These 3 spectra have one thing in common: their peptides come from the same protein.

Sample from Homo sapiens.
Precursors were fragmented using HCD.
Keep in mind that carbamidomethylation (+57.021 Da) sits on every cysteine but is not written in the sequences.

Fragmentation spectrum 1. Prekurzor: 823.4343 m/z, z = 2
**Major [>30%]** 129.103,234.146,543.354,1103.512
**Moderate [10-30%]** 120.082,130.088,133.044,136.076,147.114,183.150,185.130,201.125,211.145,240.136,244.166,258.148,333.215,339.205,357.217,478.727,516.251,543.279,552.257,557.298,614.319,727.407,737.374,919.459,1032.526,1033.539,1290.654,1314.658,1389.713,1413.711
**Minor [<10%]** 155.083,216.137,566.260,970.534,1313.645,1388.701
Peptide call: KEVGEAICTDPLVSK
Probability: 99%
Other contenders: none
Fragment assignments:
m/z 147.114: y1
m/z 234.146: y2
m/z 333.215: y3
m/z 543.354: y5
m/z 919.459: y8
m/z 1388.701: y13
m/z 258.148: b2
m/z 357.217: b3
m/z 543.279: b5
m/z 614.319: b6
m/z 727.407: b7
m/z 1103.512: b10
m/z 552.257: b10++
m/z 1313.645: b12
m/z 129.103: y1-H2O
m/z 130.088: y1-NH3
m/z 216.137: y2-H2O
m/z 240.136: b2-H2O
m/z 339.205: b3-H2O
m/z 183.150: internal-PL-CO
m/z 185.130: internal-AI
m/z 211.145: internal-PL
m/z 133.044: C(cam) immonium
m/z 1314.658: b12 13C
m/z 1389.713: y13 13C

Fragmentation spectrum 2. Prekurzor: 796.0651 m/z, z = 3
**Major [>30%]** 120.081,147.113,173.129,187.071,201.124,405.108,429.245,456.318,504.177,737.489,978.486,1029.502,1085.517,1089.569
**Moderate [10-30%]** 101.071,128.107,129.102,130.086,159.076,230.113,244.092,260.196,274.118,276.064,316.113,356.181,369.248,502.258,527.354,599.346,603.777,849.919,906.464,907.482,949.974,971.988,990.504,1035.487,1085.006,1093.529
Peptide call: VTQDMLCTHEETFGPLAPVIK
Probability: 99%
Other contenders: none
Fragment assignments:
m/z 147.113: y1
m/z 260.196: y2
m/z 456.318: y4
m/z 527.354: y5
m/z 737.489: y7
m/z 369.248: y7++
m/z 849.919: y15++
m/z 906.464: y16++
m/z 971.988: y17++
m/z 1029.502: y18++
m/z 1093.529: y19++
m/z 201.124: b2
m/z 129.102: y1-H2O
m/z 130.086: y1-NH3
m/z 173.129: a2
m/z 230.113: internal-TQ
m/z 244.092: internal-QD
m/z 101.071: Q immonium
m/z 120.081: F immonium

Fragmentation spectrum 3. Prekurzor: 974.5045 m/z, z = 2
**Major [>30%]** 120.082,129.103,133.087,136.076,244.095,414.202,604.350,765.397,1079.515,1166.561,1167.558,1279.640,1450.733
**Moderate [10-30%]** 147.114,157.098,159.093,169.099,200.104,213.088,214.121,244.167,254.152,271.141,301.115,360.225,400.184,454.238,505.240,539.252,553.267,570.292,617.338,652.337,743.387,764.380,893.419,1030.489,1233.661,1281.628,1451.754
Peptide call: VGVNEGLISSVECPFGGVK
Probability: 99%
Other contenders: none
Fragment assignments:
m/z 147.114: y1
m/z 360.225: y4
m/z 604.350: y6
m/z 764.380: y7
m/z 893.419: y8
m/z 1079.515: y10
m/z 1166.561: y11
m/z 1279.640: y12
m/z 157.098: b2
m/z 539.252: b6-NH3
m/z 652.337: b7-NH3
m/z 129.103: a2
m/z 214.121: internal-VN
m/z 244.095: internal-NE
m/z 271.141: internal-GVN
m/z 301.115: internal-NEG
m/z 400.184: internal-GVNE
m/z 414.202: internal-NEGL
m/z 120.082: F immonium
m/z 1167.558: y11 13C

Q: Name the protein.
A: Succinate-semialdehyde dehydrogenase, mitochondrial (ALDH5A1, P51649).

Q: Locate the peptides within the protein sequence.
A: KEVGEAICTDPLVSK (265-279), VTQDMLCTHEETFGPLAPVIK (428-448), VGVNEGLISSVECPFGGVK (490-508).

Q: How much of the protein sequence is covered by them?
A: Out of 535 residues, 55; that is 10%.